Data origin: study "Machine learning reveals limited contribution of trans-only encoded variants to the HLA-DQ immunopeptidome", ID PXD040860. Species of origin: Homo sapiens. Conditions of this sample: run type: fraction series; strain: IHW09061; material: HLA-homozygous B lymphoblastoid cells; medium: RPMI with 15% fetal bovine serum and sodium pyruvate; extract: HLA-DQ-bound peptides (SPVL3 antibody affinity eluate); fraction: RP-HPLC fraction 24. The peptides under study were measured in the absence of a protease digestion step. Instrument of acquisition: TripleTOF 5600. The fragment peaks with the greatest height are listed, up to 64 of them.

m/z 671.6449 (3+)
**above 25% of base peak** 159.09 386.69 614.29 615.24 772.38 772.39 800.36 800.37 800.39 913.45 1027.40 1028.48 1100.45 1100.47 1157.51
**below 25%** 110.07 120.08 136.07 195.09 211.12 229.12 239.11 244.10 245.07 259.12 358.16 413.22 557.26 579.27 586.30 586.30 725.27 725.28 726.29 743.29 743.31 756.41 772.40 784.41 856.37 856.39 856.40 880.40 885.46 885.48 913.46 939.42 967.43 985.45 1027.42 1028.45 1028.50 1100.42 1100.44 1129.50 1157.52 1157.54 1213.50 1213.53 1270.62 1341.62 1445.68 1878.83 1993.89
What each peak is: 800.37 b8, 614.29 b7, 1100.47 y9, 159.09 imm(W), 615.24 y5, 743.31 y6, 110.07 imm(H), 967.43 y8-H2O, 1028.50 b10, 211.12 b2-NH3, 413.22 b4, 913.46 b9, 985.45 y8, 726.29 y6-NH3, 856.37 y15-NH3 2+, 856.39 y7, 358.16 internal-LDE, 586.30 a7, 1270.62 b12, 1213.53 y10, 1157.54 b11, 579.27 b11 2+
Call: ARGQGSGWLDELQTHGWD - 90%
Modified residues: none
Molecular formula: C87H125N27O29
Share of listed intensity explained: 38%
Cleavages seen: 8 of 17
Protein's organism: Homo sapiens
Order not shown by the fragments: A1-Q4, G5-G7, T14-D18